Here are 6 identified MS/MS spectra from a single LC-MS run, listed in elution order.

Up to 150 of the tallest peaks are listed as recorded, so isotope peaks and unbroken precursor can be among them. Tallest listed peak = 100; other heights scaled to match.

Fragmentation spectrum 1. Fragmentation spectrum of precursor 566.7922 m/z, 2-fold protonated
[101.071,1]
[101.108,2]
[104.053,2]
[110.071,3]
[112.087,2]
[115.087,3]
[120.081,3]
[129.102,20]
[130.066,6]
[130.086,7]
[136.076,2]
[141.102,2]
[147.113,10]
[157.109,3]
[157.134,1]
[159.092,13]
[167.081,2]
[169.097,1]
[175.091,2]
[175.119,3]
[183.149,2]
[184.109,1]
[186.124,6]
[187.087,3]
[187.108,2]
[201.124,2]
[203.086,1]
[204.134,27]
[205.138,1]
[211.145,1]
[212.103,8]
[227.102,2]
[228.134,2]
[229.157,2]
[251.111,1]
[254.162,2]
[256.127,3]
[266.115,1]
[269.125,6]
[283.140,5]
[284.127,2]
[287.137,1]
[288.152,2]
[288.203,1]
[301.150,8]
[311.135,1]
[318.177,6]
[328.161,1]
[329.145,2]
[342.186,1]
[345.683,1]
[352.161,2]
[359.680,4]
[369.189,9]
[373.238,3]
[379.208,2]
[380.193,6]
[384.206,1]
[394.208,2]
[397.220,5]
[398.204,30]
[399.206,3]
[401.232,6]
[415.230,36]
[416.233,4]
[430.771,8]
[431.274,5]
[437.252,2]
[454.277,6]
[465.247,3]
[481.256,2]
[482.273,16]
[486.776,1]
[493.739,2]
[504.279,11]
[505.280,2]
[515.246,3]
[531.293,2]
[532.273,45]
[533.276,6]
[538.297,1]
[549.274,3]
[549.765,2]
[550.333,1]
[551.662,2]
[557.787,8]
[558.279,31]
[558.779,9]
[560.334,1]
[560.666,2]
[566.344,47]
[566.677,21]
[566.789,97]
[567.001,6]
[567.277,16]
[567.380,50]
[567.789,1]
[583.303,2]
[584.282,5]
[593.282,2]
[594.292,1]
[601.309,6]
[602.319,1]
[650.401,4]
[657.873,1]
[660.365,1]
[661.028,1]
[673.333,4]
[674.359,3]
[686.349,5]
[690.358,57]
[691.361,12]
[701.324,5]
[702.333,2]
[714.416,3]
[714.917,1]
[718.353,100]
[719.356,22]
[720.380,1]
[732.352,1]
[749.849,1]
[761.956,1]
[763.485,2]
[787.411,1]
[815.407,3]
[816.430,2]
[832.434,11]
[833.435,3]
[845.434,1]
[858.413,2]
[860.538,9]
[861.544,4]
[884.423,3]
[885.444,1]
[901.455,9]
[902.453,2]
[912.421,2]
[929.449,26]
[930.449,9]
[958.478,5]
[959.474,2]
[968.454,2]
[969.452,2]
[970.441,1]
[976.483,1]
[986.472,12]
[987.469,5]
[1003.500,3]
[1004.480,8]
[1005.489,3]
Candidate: RMLMWPNGK
How sure: 99%
Bond coverage: 8 of 8 | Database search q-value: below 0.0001 | Residues whose order the peaks leave open: none
Peak labels: {"101.108": "imm. K", "104.053": "imm. M", "112.087": "imm. R-NH3", "129.102": "y1-H2O", "130.086": "y1-NH3", "147.113": "y1", "159.092": "imm. W", "184.109": "PN-CO internal", "186.124": "y2-H2O", "187.108": "y2-NH3", "204.134": "y2", "205.138": "y2 13C", "212.103": "PN internal", "269.125": "PNG internal", "288.152": "b2", "301.150": "y3-NH3", "318.177": "y3", "359.680": "b5++", "373.238": "a3", "384.206": "b3-NH3", "397.220": "y4-H2O", "398.204": "y4-NH3", "399.206": "y4-NH3 13C", "401.232": "b3", "415.230": "y4", "416.233": "y4 13C", "493.739": "b8++", "504.279": "a4", "505.280": "a4 13C", "515.246": "b4-NH3", "532.273": "b4", "533.276": "b4 13C", "557.787": "parent-H2O++", "558.279": "parent-NH3++", "558.779": "parent-NH3++ 13C", "566.789": "parent++", "584.282": "y5-NH3", "601.309": "y5", "690.358": "a5", "691.361": "a5 13C", "701.324": "b5-NH3", "702.333": "b5-NH3 13C", "718.353": "b5", "719.356": "b5 13C", "732.352": "y6", "787.411": "a6", "815.407": "b6", "845.434": "y7", "901.455": "a7", "902.453": "a7 13C", "912.421": "b7-NH3", "929.449": "b7", "930.449": "b7 13C", "958.478": "a8", "959.474": "a8 13C", "968.454": "b8-H2O", "969.452": "b8-H2O 13C", "976.483": "y8", "986.472": "b8", "987.469": "b8 13C"}

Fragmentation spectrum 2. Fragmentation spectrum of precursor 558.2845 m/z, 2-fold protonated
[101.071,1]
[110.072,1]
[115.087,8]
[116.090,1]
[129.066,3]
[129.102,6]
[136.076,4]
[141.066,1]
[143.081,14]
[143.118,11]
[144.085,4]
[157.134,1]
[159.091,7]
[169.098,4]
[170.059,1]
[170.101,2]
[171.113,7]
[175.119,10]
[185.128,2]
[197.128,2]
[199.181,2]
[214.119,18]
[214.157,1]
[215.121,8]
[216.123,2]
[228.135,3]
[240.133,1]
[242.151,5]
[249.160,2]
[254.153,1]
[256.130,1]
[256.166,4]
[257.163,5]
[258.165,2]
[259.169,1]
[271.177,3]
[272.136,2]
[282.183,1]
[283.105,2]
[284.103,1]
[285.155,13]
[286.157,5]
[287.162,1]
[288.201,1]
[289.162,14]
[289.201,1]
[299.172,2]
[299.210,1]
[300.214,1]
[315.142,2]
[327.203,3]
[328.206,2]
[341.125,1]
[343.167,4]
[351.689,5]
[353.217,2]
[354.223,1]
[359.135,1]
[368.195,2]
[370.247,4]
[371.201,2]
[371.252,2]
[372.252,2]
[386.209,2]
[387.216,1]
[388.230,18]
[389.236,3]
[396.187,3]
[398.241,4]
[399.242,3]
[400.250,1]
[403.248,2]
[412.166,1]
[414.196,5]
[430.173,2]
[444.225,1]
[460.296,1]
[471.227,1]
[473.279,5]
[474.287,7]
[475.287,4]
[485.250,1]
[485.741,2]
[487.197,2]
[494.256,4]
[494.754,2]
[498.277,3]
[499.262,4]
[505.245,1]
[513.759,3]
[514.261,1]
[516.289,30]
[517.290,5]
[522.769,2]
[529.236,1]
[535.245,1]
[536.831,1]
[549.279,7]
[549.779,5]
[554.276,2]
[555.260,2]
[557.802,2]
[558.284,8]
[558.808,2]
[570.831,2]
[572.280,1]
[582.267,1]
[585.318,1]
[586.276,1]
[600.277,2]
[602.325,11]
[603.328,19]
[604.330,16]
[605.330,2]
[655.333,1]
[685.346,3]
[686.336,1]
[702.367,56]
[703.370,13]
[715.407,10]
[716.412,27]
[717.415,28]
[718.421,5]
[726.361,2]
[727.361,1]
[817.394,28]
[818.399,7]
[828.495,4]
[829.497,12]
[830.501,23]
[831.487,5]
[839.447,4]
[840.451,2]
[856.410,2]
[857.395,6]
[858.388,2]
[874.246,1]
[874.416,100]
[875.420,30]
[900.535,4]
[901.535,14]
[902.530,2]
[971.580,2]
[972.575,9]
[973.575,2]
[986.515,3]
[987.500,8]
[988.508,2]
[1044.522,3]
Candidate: AGLGDWQVNR
How sure: 99%
Bond coverage: 9 of 9 | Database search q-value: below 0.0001 | Residues whose order the peaks leave open: none
Peak labels: {"101.071": "a2", "129.066": "b2", "143.118": "GL-CO internal", "159.091": "imm. W", "171.113": "GL internal", "175.119": "y1", "214.157": "a3", "228.135": "QV internal", "242.151": "b3", "271.177": "a4", "272.136": "y2-NH3", "289.162": "y2", "299.172": "b4", "315.142": "WQ internal", "351.689": "y5++", "359.135": "GDW internal", "371.201": "y3-NH3", "388.230": "y3", "389.236": "y3 13C", "396.187": "b5-H2O", "414.196": "b5", "430.173": "DWQ internal", "485.250": "y8-H2O++", "485.741": "y8-NH3++", "487.197": "GDWQ internal", "494.256": "y8++", "494.754": "y8++ 13C", "498.277": "y4-H2O", "499.262": "y4-NH3", "513.759": "y9-H2O++", "514.261": "y9-H2O++ 13C", "516.289": "y4", "517.290": "y4 13C", "522.769": "y9++", "549.279": "parent-H2O++", "549.779": "parent-H2O++ 13C", "558.284": "parent++", "572.280": "a6", "582.267": "b6-H2O", "600.277": "b6", "685.346": "y5-NH3", "702.367": "y5", "703.370": "y5 13C", "817.394": "y6", "818.399": "y6 13C", "856.410": "y7-H2O", "857.395": "y7-NH3", "874.416": "y7", "875.420": "y7 13C", "987.500": "y8", "988.508": "y8 13C", "1044.522": "y9"}
Probably co-isolated: AAAALIEANIR [z=2] - b2 143.081, b3 214.119, b4 285.155, y2 288.201, b5 398.241, y5 602.325, y6 715.407, y7 828.495

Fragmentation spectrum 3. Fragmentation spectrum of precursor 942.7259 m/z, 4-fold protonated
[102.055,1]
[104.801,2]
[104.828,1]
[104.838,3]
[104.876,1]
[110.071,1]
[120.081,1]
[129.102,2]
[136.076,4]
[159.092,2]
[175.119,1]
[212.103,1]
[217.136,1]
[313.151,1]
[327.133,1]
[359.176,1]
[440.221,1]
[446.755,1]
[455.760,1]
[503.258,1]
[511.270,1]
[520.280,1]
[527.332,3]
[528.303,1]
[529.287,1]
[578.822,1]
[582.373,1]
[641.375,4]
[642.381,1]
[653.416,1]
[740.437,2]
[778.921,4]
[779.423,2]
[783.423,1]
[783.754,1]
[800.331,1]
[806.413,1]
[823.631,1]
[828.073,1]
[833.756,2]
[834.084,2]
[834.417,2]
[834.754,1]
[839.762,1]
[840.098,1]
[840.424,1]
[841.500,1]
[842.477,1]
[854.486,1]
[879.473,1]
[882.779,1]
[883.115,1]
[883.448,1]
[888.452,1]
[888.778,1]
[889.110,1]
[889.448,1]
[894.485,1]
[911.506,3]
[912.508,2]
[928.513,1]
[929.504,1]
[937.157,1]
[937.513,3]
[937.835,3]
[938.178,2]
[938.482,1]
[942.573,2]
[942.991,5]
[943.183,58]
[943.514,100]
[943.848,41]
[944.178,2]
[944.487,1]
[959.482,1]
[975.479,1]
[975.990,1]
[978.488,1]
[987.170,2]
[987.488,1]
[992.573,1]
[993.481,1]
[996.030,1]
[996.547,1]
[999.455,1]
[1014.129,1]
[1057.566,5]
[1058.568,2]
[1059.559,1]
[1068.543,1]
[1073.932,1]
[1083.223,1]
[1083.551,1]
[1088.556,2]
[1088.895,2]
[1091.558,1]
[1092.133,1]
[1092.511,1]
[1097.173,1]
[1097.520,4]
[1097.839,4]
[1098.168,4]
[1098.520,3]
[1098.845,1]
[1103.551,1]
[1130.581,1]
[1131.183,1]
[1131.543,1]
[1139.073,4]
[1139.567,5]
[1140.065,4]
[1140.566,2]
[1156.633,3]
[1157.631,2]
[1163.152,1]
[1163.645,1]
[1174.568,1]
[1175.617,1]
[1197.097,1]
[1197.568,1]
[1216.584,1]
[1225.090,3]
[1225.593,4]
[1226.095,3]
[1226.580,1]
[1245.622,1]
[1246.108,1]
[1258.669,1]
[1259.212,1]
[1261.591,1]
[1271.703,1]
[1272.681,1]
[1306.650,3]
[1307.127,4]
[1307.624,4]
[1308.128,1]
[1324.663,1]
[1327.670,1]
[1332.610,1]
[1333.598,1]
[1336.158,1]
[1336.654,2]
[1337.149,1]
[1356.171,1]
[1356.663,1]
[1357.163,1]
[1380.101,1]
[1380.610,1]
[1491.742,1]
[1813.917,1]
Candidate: ARILQASTSEVYGDPMVHPQPETYWGNVNPVGVR
How sure: 99%
Bond coverage: 17 of 33 | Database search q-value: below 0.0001 | Residues whose order the peaks leave open: A1-Q5, G13-D14, P15-V17, P19-Y24, N27-V28, P30-V33
Peak labels: {"102.055": "imm. E", "110.071": "imm. H", "136.076": "imm. Y", "159.092": "imm. W", "175.119": "y1", "455.760": "b9-H2O++", "520.280": "b10-H2O++", "527.332": "y5", "529.287": "b10++", "578.822": "b11++", "582.373": "b5", "641.375": "y6", "642.381": "y6 13C", "653.416": "b6", "740.437": "b7", "841.500": "b8", "854.486": "y8", "894.485": "y9-NH3", "911.506": "y9", "912.508": "y9 13C", "928.513": "b9", "975.479": "y17++", "978.488": "b18++", "1057.566": "b10", "1058.568": "b10 13C", "1139.073": "y20++", "1139.567": "y20++ 13C", "1140.065": "y20++ 13C2", "1140.566": "y20++ 13C3", "1156.633": "b11", "1157.631": "b11 13C", "1216.584": "y22-NH3++", "1225.090": "y22++", "1225.593": "y22++ 13C", "1226.095": "y22++ 13C2", "1245.622": "b23-H2O++", "1246.108": "b23-NH3++", "1336.158": "b24++", "1336.654": "b24++ 13C", "1337.149": "b24++ 13C2", "1356.171": "y24++", "1356.663": "y24++ 13C", "1357.163": "y24++ 13C2", "1491.742": "b14"}

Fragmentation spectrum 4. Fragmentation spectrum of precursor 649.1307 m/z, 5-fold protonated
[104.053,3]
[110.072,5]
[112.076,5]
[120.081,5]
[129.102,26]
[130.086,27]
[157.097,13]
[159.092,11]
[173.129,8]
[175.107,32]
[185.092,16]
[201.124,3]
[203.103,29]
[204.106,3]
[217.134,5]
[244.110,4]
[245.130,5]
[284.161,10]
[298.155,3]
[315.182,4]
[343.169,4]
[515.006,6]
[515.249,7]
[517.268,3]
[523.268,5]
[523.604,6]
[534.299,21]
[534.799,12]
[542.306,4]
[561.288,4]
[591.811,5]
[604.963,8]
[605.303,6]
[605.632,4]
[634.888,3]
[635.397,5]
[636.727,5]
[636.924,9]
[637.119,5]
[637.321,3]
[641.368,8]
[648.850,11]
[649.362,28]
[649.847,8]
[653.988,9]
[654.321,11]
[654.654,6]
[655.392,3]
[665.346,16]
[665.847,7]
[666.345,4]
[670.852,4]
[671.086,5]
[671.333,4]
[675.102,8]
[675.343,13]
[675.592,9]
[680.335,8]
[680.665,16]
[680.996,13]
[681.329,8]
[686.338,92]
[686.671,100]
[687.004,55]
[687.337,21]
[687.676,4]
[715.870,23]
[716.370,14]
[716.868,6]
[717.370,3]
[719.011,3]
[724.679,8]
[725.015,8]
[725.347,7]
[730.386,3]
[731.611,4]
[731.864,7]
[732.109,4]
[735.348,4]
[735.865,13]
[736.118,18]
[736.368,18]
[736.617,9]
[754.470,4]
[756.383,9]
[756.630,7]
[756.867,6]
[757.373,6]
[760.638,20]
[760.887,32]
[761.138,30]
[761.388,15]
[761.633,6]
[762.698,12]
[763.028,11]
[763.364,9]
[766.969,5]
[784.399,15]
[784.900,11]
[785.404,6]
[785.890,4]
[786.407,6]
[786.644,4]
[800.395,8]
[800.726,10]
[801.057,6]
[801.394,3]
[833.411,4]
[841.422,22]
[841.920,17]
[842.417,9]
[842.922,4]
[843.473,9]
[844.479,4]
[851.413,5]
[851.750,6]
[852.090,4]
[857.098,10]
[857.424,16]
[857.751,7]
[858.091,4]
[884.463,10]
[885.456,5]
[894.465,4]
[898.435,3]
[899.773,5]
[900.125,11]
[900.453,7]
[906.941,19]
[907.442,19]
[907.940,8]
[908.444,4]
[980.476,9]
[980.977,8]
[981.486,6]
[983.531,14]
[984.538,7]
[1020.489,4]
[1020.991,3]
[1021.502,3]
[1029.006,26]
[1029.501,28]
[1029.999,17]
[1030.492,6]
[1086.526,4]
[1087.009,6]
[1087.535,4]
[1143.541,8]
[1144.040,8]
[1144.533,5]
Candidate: TTVGWKGLINDPFMNHTFDINRGLHMAR
How sure: 99%
Bond coverage: 15 of 27 | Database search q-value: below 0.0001 | Residues whose order the peaks leave open: V3-K6, I20-R28
Peak labels: {"104.053": "imm. M", "110.072": "imm. H", "120.081": "imm. F", "129.102": "VG-CO internal", "157.097": "VG internal", "159.092": "imm. W", "173.129": "TV-CO internal", "175.107": "a2", "185.092": "b2-H2O", "201.124": "TV internal", "203.103": "b2", "204.106": "b2 13C", "217.134": "PF-CO internal", "244.110": "GW internal", "245.130": "PF internal", "284.161": "b3-H2O", "315.182": "WK internal", "523.268": "y13+++", "523.604": "y13+++ 13C", "534.299": "y9++", "534.799": "y9++ 13C", "561.288": "y14+++", "591.811": "y10++", "604.963": "y15+++", "605.303": "y15+++ 13C", "605.632": "y15+++ 13C2", "653.988": "y16+++", "654.321": "y16+++ 13C", "654.654": "y16+++ 13C2", "665.346": "y11++", "665.847": "y11++ 13C", "666.345": "y11++ 13C2", "686.338": "y17+++", "686.671": "y17+++ 13C", "687.004": "y17+++ 13C2", "687.337": "y17+++ 13C3", "715.870": "y12++", "716.370": "y12++ 13C", "716.868": "y12++ 13C2", "717.370": "y12++ 13C3", "724.679": "y18+++", "725.015": "y18+++ 13C", "725.347": "y18+++ 13C2", "730.386": "b7", "762.698": "y19+++", "763.028": "y19+++ 13C", "763.364": "y19+++ 13C2", "784.399": "y13++", "784.900": "y13++ 13C", "785.404": "y13++ 13C2", "800.395": "y20+++", "800.726": "y20+++ 13C", "801.057": "y20+++ 13C2", "801.394": "y20+++ 13C3", "841.422": "y14++", "841.920": "y14++ 13C", "842.417": "y14++ 13C2", "842.922": "y14++ 13C3", "843.473": "b8", "844.479": "b8 13C", "857.098": "y22+++", "898.435": "y15-NH3++", "906.941": "y15++", "907.442": "y15++ 13C", "907.940": "y15++ 13C2", "908.444": "y15++ 13C3", "980.476": "y16++", "980.977": "y16++ 13C", "981.486": "y16++ 13C2", "1020.489": "y17-NH3++", "1020.991": "y17-NH3++ 13C", "1021.502": "y17-NH3++ 13C2", "1029.006": "y17++", "1029.501": "y17++ 13C", "1029.999": "y17++ 13C2", "1030.492": "y17++ 13C3", "1086.526": "y18++", "1143.541": "y19++", "1144.040": "y19++ 13C", "1144.533": "y19++ 13C2"}

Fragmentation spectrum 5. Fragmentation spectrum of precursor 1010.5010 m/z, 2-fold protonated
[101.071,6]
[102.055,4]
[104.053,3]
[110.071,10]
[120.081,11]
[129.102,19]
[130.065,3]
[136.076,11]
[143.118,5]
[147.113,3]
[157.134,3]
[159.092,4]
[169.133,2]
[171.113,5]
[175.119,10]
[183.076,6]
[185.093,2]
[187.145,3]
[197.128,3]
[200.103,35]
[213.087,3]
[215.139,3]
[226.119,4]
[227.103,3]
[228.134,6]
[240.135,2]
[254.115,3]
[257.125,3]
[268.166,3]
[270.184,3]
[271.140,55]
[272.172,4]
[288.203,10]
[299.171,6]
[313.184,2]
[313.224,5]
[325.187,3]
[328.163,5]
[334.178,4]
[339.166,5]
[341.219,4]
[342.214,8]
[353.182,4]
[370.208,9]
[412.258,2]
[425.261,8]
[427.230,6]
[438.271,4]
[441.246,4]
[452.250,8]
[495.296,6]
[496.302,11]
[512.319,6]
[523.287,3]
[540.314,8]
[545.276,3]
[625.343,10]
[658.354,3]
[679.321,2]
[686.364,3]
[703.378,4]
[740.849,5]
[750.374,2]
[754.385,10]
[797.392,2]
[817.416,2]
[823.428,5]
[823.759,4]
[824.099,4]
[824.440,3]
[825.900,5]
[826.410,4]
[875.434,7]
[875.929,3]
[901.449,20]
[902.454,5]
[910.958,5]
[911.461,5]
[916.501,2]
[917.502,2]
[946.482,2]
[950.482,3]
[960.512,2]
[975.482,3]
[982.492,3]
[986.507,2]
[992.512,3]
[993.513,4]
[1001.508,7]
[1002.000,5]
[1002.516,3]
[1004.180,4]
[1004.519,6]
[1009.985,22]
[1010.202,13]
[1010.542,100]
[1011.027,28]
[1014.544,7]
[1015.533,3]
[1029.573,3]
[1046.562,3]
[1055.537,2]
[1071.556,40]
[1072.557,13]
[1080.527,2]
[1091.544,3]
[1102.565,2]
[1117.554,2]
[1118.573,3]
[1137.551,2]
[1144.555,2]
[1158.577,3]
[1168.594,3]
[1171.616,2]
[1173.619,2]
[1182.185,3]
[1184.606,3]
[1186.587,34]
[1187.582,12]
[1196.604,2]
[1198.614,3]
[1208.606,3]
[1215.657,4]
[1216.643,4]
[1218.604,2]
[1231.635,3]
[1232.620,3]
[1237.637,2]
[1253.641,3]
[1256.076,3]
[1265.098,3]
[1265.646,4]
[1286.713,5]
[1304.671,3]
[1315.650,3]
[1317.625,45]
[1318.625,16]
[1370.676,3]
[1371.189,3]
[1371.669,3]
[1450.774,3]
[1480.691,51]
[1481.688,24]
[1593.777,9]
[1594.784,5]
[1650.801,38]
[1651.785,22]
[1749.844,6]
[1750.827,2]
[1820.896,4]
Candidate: AQAVGLYMDGLFEEAHLR
How sure: 99%
Bond coverage: 16 of 17 | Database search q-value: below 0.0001 | Residues whose order the peaks leave open: A1-Q2
Peak labels: {"101.071": "imm. Q", "102.055": "imm. E", "104.053": "imm. M", "110.071": "imm. H", "120.081": "imm. F", "136.076": "imm. Y", "143.118": "AV-CO internal", "171.113": "AV internal", "175.119": "y1", "183.076": "b2-NH3", "200.103": "b2", "228.134": "AVG internal", "254.115": "b3-NH3", "270.184": "VGL internal", "271.140": "b3", "288.203": "y2", "299.171": "QAV internal", "334.178": "GLY internal", "341.219": "AVGL internal", "342.214": "a4", "353.182": "b4-NH3", "370.208": "b4", "425.261": "y3", "427.230": "b5", "496.302": "y4", "512.319": "a6", "523.287": "b6-NH3", "540.314": "b6", "625.343": "y5", "703.378": "b7", "740.849": "y12++", "754.385": "y6", "797.392": "y13++", "825.900": "y14++", "875.434": "y15++", "875.929": "y15++ 13C", "901.449": "y7", "902.454": "y7 13C", "910.958": "y16++", "911.461": "y16++ 13C", "1001.508": "parent-H2O++", "1014.544": "y8", "1071.556": "y9", "1072.557": "y9 13C", "1186.587": "y10", "1187.582": "y10 13C", "1317.625": "y11", "1318.625": "y11 13C", "1480.691": "y12", "1481.688": "y12 13C", "1593.777": "y13", "1594.784": "y13 13C", "1650.801": "y14", "1820.896": "y16"}

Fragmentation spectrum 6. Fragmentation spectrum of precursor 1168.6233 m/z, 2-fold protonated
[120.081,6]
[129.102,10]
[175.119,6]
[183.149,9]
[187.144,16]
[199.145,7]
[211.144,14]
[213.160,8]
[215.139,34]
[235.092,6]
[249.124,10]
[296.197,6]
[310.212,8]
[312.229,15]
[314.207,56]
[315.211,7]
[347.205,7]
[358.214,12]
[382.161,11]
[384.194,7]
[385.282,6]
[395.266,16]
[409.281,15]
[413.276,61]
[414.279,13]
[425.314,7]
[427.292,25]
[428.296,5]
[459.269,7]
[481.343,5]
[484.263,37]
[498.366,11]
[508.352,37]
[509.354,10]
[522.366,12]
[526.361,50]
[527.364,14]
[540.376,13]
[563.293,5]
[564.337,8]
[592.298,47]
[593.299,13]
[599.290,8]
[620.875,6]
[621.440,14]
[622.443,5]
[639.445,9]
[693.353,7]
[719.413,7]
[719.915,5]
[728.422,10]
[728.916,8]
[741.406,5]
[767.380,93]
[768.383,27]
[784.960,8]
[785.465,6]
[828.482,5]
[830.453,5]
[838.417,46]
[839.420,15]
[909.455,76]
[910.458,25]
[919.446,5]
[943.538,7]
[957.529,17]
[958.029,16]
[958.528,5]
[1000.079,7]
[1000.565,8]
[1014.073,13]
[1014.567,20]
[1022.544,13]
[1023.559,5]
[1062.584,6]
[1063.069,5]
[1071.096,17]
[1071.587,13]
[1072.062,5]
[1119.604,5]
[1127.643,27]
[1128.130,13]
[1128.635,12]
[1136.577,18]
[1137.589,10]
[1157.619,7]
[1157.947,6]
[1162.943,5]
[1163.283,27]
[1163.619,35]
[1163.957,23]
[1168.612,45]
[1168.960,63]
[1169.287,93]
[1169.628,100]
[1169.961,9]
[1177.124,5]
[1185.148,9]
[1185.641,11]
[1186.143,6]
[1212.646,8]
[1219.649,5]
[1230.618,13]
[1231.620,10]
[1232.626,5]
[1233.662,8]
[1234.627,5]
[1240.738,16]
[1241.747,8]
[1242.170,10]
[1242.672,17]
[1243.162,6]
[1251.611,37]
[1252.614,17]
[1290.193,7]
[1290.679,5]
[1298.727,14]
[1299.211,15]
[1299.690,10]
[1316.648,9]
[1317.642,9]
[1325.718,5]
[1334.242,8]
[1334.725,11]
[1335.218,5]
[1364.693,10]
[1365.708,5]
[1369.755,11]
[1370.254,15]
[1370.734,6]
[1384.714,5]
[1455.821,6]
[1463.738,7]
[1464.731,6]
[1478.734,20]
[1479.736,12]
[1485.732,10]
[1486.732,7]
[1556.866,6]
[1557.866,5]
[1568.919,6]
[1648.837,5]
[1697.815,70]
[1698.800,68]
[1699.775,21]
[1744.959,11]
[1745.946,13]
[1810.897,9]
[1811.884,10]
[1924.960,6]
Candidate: TIVVLLPDTGDRYLSTPLFTD
How sure: 99%
Bond coverage: 12 of 20 | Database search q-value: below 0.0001 | Residues whose order the peaks leave open: T1-I2, P7-D8, T9-D11, R12-L14, P17-L18, T20-D21
Peak labels: {"120.081": "imm. F", "187.144": "a2", "215.139": "b2", "235.092": "y2", "296.197": "b3-H2O", "312.229": "IVV internal", "314.207": "b3", "315.211": "b3 13C", "358.214": "PLF internal", "382.161": "y3", "385.282": "a4", "395.266": "b4-H2O", "413.276": "b4", "414.279": "b4 13C", "425.314": "IVVL internal", "498.366": "a5", "508.352": "b5-H2O", "509.354": "b5-H2O 13C", "526.361": "b5", "527.364": "b5 13C", "592.298": "y5", "593.299": "y5 13C", "621.440": "b6-H2O", "622.443": "b6-H2O 13C", "639.445": "b6", "693.353": "y6", "1212.646": "y10", "1485.732": "y13", "1486.732": "y13 13C", "1556.866": "b14", "1557.866": "b14 13C", "1697.815": "y15", "1744.959": "b16", "1810.897": "y16"}

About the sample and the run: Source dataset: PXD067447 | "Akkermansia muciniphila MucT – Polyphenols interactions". The sample analysed here came from Akkermansia muciniphila ATCC BAA-835. Sample details: strain: MucT (ATCC BAA-835); material: cells; medium: basal medium; treatment: vehicle control; time: 21 h. Digestion of the proteins employed trypsin. How were the spectra acquired? On Orbitrap Exploris 480, using HCD.